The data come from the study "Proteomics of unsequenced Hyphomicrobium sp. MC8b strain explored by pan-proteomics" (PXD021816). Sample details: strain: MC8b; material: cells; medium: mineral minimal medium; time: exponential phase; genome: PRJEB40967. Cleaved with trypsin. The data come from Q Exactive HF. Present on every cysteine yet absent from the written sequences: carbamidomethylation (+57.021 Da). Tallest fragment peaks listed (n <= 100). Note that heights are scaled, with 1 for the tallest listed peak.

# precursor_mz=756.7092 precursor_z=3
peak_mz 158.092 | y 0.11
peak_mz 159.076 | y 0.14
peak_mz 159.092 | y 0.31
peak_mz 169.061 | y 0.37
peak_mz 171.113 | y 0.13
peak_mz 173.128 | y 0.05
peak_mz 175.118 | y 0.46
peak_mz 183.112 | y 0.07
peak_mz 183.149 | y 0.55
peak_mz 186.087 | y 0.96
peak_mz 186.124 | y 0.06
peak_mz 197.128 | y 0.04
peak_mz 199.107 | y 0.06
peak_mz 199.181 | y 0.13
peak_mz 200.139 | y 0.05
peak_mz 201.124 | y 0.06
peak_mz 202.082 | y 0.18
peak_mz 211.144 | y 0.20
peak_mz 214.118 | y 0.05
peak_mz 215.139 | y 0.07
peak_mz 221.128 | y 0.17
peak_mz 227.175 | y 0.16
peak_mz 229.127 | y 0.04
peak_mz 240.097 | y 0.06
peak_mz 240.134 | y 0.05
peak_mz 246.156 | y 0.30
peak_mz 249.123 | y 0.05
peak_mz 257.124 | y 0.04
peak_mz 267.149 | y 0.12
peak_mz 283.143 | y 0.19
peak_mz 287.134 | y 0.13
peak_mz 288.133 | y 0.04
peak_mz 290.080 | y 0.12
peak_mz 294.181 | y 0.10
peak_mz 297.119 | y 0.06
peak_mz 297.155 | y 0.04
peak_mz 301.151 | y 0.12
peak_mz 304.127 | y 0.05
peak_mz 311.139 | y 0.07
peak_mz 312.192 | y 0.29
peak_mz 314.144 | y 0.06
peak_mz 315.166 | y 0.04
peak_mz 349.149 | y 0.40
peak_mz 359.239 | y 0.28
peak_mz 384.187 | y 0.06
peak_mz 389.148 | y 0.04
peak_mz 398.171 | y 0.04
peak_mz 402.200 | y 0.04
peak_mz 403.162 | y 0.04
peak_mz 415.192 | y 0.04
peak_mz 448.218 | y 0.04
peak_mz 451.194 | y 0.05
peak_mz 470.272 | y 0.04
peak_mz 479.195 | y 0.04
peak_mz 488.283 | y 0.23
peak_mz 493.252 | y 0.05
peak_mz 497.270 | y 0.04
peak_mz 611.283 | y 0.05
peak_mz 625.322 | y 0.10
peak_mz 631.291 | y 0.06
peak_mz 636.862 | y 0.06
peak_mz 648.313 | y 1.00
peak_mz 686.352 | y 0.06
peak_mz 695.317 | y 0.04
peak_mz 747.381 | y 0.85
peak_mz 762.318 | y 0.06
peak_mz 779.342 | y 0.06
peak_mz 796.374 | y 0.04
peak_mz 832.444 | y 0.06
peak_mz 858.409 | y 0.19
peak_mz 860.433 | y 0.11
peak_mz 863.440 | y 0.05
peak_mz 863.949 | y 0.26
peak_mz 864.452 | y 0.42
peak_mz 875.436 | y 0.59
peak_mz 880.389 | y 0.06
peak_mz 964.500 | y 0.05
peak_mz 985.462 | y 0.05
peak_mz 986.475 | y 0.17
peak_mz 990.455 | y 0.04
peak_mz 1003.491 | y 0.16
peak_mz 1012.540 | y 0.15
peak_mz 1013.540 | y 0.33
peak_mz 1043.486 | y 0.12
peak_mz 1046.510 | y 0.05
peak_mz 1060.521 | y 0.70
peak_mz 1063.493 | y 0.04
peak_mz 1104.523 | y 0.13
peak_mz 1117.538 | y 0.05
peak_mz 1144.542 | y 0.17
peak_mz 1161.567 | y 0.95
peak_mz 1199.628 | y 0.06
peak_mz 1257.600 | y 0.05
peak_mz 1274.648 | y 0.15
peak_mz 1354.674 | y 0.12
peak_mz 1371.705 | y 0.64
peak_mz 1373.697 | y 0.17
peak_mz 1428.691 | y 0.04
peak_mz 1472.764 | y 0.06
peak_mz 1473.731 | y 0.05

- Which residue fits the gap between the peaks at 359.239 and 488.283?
  The gap comes to 129.044. The residue that fits is glutamate (E), residue mass 129.043.

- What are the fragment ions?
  {"y1 +R": 175.118, "y2 +A": 246.156, "y3 +I": 359.239, "y4 +E": 488.283, "y5 +C": 648.313, "y6 +V": 747.381, "y7 +Q": 875.436, "y8 +Q": 1003.491, "y9 +G": 1060.521, "y10 +T": 1161.567, "y11 +I": 1274.648, "y12 +P": 1371.705, "y12^2+": 686.352, "y13 +T": 1472.764, "b2 +GQ": 186.087, "b3 +Y": 349.149, "y2-NH3": 229.127, "y4-H2O": 470.272, "y5-NH3": 631.291, "y7-NH3": 858.409, "y8-NH3": 986.475, "y8-H2O^2+": 493.252, "y9-NH3": 1043.486, "y10-NH3": 1144.542, "y12-NH3": 1354.674, "b2-NH3": 169.061, "b4-NH3": 479.195, "b7-NH3": 779.342, "b8-NH3": 880.389, "a2": 158.092, "internal-TG": 159.076, "internal-TP-CO": 171.113, "internal-VT-CO": 173.128, "internal-VT-H2O": 183.112, "internal-PI-CO": 183.149, "internal-NV-CO": 186.124, "internal-IT-H2O": 197.128, "internal-TP": 199.107, "internal-VT": 201.124, "internal-SN": 202.082, "internal-PI": 211.144, "internal-NV": 214.118, "internal-IT": 215.139, "internal-QQ": 257.124, "internal-YF-CO": 283.143, "internal-TGQ": 287.134, "internal-CE": 290.080, "internal-TPI-H2O": 294.181, "internal-NVT-H2O": 297.155, "internal-SNV": 301.151, "internal-YF": 311.139, "internal-TPI": 312.192, "internal-GQQ": 314.144, "internal-NVT": 315.166, "internal-VCE": 389.148, "internal-YFS": 398.171, "internal-SNVT": 402.200, "internal-CEI": 403.162, "internal-TGQQ": 415.192, "internal-FSNV": 448.218, "internal-PITGQ": 497.270}

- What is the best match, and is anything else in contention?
  GQYFSNVTPITGQQVCEIAR (0.99)

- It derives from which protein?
  Aldehyde dehydrogenase (SAMN04488557_0394, A0A1I7MV16, Hyphomicrobium facile), residues 33 to 52.

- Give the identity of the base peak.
  The peak at m/z 648.313 is the ion y5, which here means the last 5 residues (CEIAR), charge 1+.

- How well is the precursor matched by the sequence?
  The deviation from the calculated m/z of 756.7074 is +2.3 ppm.